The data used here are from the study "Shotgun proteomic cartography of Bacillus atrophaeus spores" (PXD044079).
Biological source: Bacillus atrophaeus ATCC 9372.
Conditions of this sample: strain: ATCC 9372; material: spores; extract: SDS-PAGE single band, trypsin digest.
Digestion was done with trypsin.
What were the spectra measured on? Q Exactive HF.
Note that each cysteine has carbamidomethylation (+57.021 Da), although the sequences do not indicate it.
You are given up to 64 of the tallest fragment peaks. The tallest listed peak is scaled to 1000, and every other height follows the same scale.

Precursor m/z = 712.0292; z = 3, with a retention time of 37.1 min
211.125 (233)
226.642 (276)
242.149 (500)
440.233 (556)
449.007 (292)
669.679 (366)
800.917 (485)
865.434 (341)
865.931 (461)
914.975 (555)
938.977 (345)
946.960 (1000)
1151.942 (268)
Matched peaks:
946.960  y17 2+
914.975  y17-CH4SO 2+
242.149  b3
800.917  y15 2+
865.931  y16 2+ iso1
865.434  y16 2+
Match: GAIYEGRPNGM[+15.9949]NAVKNEVAK
Confidence in the match: 0.60